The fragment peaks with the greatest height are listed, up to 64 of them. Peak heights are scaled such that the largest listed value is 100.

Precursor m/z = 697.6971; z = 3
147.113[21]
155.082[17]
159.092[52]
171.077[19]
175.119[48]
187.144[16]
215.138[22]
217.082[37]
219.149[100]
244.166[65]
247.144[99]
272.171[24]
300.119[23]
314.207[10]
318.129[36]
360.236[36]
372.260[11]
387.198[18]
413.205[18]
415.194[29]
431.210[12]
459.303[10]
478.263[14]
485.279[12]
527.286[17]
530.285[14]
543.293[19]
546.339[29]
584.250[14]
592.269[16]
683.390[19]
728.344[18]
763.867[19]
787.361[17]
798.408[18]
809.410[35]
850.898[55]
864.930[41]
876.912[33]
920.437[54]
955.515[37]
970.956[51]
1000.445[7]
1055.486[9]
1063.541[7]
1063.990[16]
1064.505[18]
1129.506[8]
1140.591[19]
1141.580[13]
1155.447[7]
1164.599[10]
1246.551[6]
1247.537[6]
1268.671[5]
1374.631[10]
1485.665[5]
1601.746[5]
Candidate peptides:
  VFVQGYEKGQPDEELKPK - 90%
PTMs: none; Monoisotopic mass: 2090.0684 Da; Precursor error: +0.5 ppm; Explained intensity: 31%; Bond coverage: 7 of 17; Protein's organism: Mus musculus; Neutral mass: 2090.069 Da; Order taken from the database: V1-F2, V3-Q4, G5-K8, G9-Q10, P11-L15
Ions assigned: 219.149 -> a2, 247.144 -> b2, 244.166 -> y2, 864.930 -> y15-NH3 2+, 955.515 -> y8, 809.410 -> y14 2+, 147.113 -> y1, 1140.591 -> y10, 478.263 -> y8 2+, 372.260 -> y3

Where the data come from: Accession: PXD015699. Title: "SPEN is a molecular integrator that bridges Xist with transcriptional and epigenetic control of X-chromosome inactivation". Sample from Mus musculus. Sample details: material: nuclear extract; extract: GFP-trap immunoprecipitate. The protein sample was treated with trypsin for digestion. How were the spectra acquired? On Q Exactive HF-X, using HCD.